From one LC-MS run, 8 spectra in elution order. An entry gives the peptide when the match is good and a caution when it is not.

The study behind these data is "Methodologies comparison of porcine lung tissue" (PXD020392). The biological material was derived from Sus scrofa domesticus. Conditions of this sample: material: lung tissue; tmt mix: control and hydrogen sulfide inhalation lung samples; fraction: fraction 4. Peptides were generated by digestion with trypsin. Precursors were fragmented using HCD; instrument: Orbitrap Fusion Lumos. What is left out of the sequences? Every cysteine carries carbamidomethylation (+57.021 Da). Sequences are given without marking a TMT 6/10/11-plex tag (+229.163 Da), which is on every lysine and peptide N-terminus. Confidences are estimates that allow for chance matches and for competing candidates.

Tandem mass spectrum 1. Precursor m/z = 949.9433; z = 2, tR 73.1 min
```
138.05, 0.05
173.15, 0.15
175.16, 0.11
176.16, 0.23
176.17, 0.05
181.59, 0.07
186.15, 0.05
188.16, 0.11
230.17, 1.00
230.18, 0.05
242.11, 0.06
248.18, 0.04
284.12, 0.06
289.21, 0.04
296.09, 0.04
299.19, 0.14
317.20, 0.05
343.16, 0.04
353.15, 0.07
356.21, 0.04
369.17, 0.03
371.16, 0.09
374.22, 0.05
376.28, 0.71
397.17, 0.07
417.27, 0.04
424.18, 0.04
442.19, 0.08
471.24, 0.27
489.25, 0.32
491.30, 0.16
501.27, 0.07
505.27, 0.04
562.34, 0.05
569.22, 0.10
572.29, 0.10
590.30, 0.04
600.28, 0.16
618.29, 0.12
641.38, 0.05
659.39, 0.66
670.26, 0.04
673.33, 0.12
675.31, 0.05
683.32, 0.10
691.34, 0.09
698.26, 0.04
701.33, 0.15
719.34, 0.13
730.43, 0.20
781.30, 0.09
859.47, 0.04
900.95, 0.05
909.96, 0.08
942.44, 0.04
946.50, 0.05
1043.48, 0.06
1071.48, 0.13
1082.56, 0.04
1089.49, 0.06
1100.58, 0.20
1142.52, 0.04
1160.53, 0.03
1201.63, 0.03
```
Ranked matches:
  S(+79.97)GDETPGSEAPADK	good
Marked peaks: tag ion at 230.17; PGS internal at 242.11; PAD internal at 284.12; TPGS internal at 343.16; b2-H3PO4 at 356.21; a1 at 369.17; PGSE internal at 371.16; y1 at 376.28; b1 at 397.17; PGSEA internal at 442.19; b3-H3PO4 at 471.24; y2 at 491.30; y3 at 562.34; b3 at 569.22; b4-H3PO4 at 600.28; y4-H2O at 641.38; y4 at 659.39; a4 at 670.26; b4 at 698.26; b5-H3PO4 at 701.33; y5 at 730.43; b5-H2O at 781.30; y6 at 859.47; precursor-H3PO4^2 at 900.95; b8-H3PO4 at 942.44; y7 at 946.50; b9-H3PO4 at 1071.48; y9-H2O at 1082.56; y9 at 1100.58; b10-H3PO4 at 1142.52; y10 at 1201.63

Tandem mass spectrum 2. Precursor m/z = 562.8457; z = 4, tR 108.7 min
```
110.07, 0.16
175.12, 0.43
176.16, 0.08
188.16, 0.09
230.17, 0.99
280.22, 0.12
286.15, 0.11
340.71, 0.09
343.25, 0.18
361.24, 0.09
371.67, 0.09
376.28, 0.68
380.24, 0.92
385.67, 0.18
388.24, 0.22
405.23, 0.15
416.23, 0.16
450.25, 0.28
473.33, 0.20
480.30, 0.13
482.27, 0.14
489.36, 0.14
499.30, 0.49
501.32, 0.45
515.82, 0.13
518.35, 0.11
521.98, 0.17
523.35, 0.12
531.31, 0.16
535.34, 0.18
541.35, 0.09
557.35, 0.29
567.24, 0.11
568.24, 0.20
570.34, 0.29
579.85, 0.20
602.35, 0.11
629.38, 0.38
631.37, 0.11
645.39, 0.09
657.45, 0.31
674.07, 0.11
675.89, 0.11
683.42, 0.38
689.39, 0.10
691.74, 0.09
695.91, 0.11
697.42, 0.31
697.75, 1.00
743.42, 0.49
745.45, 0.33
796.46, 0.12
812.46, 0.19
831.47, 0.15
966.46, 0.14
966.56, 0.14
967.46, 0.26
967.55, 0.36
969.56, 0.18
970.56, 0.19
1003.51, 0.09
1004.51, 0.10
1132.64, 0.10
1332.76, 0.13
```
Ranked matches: unassigned

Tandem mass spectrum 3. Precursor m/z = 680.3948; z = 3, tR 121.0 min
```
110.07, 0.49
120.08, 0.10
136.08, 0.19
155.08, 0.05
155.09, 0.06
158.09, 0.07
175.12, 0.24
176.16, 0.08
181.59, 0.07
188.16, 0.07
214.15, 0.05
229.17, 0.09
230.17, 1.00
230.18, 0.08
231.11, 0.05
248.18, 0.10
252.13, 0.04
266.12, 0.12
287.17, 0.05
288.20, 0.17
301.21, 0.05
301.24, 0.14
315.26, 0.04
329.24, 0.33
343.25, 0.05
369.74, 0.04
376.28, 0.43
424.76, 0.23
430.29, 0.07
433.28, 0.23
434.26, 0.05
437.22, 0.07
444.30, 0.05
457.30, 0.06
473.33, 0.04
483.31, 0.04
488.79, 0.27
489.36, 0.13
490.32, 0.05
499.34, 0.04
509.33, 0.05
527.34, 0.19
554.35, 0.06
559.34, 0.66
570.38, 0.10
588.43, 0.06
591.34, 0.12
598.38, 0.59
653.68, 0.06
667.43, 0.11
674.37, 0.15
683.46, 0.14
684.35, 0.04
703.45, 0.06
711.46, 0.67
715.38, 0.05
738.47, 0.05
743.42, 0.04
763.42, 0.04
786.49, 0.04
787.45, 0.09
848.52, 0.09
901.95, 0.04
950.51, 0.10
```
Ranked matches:
  VPTAIHQLYLDS(-18.01)NK	good
Marked peaks: imm H at 110.07; imm Y at 136.08; tag ion at 230.17; HQ internal at 266.12; a1 at 301.24; b1 at 329.24; y1 at 376.28; b6^2 at 424.76; b7^2 at 488.79; y2 at 490.32; a3 at 499.34; b3-H2O at 509.33; b3 at 527.34; y3 at 559.34; a4 at 570.38; b4 at 598.38; y4 at 674.37; a5 at 683.46; b5 at 711.46; y5 at 787.45; b6 at 848.52; y6 at 950.51

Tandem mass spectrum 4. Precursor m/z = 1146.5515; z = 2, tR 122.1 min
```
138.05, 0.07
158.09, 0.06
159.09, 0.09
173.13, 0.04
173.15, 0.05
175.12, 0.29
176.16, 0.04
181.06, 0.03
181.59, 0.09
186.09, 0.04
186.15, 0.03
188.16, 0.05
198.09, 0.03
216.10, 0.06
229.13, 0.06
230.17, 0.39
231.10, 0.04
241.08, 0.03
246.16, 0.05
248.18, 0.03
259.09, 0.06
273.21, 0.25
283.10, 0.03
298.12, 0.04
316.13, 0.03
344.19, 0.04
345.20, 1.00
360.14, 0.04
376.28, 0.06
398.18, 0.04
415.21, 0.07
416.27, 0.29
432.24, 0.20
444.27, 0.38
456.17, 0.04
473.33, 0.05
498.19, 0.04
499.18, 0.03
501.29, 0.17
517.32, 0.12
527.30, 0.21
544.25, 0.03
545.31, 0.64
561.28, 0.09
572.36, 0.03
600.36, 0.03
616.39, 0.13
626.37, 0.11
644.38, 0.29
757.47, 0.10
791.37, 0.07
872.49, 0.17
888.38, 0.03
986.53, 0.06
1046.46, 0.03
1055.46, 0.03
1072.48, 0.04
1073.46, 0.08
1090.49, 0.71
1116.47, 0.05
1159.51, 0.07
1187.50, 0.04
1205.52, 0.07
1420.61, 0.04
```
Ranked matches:
  DVTVLDNTN(+0.98)GQNTEEWAR	firm
Marked peaks: y1-NH3 at 158.09; imm W at 159.09; y1 at 175.12; GQ internal at 186.09; NT-H2O internal at 198.09; NT internal at 216.10; y2-NH3 at 229.13; tag ion at 230.17; TE internal at 231.10; EE-H2O internal at 241.08; y2 at 246.16; EE internal at 259.09; EW-H2O internal at 298.12; EW internal at 316.13; b1 at 345.20; TEE internal at 360.14; y3-NH3 at 415.21; a2 at 416.27; y3 at 432.24; b2 at 444.27; a3 at 517.32; b3-H2O at 527.30; y4-NH3 at 544.25; b3 at 545.31; y4 at 561.28; a4 at 616.39; b4-H2O at 626.37; b4 at 644.38; b5 at 757.47; y6 at 791.37; b6 at 872.49; y7-NH3 at 888.38; b7 at 986.53; y9-H2O at 1072.48; y9-NH3 at 1073.46; y9 at 1090.49; y10-H2O at 1187.50; y10 at 1205.52; y12 at 1420.61

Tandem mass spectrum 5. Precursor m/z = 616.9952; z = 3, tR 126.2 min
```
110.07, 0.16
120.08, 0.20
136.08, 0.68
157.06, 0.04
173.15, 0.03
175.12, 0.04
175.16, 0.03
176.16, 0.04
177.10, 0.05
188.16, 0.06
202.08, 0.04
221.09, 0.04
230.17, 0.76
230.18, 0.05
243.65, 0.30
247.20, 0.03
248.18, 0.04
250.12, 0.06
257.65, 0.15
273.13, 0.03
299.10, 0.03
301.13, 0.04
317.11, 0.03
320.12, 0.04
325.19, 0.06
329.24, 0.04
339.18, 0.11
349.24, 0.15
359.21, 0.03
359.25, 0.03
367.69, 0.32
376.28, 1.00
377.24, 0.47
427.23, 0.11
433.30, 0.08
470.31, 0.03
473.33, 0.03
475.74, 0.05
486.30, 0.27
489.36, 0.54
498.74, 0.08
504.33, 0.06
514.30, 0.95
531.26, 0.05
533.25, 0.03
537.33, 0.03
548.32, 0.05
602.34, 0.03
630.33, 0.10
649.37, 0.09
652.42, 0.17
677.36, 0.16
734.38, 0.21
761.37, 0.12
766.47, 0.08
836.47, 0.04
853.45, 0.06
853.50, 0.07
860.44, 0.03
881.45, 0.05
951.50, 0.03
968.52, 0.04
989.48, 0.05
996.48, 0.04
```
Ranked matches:
  FHYGFN(+0.98)SNYLK	firm
Marked peaks: imm H at 110.07; imm F at 120.08; imm Y at 136.08; SN internal at 202.08; YG internal at 221.09; tag ion at 230.17; b2^2 at 257.65; HY-CO internal at 273.13; N(+0.98)SN-H2O internal at 299.10; HY internal at 301.13; N(+0.98)SN internal at 317.11; GFN(+0.98) internal at 320.12; b3^2 at 339.18; a1 at 349.24; y1-NH3 at 359.25; b4^2 at 367.69; y1 at 376.28; b1 at 377.24; a2 at 486.30; y2 at 489.36; b6^2 at 498.74; b2 at 514.30; b7-H2O^2 at 533.25; a3 at 649.37; y3 at 652.42; b3 at 677.36; b4 at 734.38; y4 at 766.47; y5-NH3 at 836.47; a5 at 853.45; y5 at 853.50; b5 at 881.45; y6-NH3 at 951.50; y6 at 968.52; b6 at 996.48

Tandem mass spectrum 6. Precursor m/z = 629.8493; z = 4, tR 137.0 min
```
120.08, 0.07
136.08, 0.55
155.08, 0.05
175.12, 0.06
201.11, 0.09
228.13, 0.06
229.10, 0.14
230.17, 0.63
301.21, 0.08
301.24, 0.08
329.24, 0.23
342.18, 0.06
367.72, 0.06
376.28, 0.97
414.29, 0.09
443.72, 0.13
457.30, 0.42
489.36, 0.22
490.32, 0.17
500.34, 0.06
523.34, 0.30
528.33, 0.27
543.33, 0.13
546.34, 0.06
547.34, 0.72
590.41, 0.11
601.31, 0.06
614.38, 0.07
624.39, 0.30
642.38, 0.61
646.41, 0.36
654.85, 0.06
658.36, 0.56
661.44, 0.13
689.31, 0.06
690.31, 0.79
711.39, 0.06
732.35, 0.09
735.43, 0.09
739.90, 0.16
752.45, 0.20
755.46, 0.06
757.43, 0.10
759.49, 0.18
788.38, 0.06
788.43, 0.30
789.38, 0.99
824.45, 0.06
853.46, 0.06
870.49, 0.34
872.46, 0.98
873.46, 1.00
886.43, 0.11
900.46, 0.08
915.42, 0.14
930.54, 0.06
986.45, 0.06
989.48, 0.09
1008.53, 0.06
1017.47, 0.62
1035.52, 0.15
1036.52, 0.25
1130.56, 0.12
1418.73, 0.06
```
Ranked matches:
  VQANLDAPGINLEGPDATIK + a sodium ion in place of a proton (+21.982 Da) (site open)	good
Marked peaks: tag ion at 230.17; a1 at 301.24; b1 at 329.24; y1 at 376.28; b2 at 457.30; y2 at 489.36; a3 at 500.34; b3 at 528.33; y3 at 590.41; a4 at 614.38; b4 at 642.38; y10^2 at 654.85; y4 at 661.44; y11^2 at 711.39; y12^2 at 739.90; b5 at 755.46; y13^2 at 788.43; b6-NH3 at 853.46; b6 at 870.49; y15-H2O^2 at 872.46; y7 at 930.54

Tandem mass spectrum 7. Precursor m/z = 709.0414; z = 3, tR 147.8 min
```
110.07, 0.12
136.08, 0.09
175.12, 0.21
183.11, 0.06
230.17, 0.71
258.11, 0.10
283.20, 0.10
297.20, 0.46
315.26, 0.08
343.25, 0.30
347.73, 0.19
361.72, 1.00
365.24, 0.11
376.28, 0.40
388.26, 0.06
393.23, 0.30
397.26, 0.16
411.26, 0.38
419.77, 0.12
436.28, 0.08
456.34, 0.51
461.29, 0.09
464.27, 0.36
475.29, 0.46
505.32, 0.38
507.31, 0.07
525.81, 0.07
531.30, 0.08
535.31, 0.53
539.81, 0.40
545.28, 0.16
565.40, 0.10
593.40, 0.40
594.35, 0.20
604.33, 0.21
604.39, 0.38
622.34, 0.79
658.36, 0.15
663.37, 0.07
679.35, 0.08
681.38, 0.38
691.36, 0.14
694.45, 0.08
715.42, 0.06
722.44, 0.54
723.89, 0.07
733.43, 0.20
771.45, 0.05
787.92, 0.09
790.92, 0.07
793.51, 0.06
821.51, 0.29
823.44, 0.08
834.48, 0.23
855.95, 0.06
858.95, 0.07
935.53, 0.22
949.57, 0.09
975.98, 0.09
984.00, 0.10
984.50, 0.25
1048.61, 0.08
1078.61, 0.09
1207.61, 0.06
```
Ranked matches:
  GEELLSPLNLEQAAYAR with a sodium ion in place of a proton (+21.982 Da) (unlocalised)	speculative
Marked peaks: imm Y at 136.08; y1 at 175.12; tag ion at 230.17; b3 at 545.28; b4 at 658.36; y6 at 679.35; b5 at 771.45; y14^2 at 790.92

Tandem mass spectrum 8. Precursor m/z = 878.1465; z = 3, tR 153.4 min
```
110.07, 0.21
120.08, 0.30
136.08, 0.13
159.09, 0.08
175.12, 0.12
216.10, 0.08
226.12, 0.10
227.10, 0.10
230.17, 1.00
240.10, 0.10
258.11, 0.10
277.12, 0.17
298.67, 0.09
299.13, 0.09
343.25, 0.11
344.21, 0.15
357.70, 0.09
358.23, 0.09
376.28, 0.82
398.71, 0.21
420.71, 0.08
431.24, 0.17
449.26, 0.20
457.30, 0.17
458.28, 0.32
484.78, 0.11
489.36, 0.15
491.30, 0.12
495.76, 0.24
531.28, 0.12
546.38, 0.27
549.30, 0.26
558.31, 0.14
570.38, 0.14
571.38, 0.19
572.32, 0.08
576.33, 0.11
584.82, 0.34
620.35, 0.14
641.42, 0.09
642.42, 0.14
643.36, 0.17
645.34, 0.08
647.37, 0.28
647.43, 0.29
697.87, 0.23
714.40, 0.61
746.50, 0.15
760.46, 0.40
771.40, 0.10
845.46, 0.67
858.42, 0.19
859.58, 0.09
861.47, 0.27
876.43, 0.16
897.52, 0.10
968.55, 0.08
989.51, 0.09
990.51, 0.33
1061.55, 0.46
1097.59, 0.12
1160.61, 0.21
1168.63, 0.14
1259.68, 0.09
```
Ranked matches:
  IN(+0.98)NAAFEAVVVTNTIPQEDK	tentative
  INN(+0.98)AAFEAVVVTNTIPQEDK	tentative
Marked peaks for the first candidate: imm F at 120.08; tag ion at 230.17; b1 at 343.25; y1 at 376.28; b2 at 458.28; y2 at 491.30; b3 at 572.32; y3 at 620.35; b4 at 643.36; b5 at 714.40; y5 at 845.46; b6 at 861.47; b7 at 990.51; b8 at 1061.55; b9 at 1160.61; b10 at 1259.68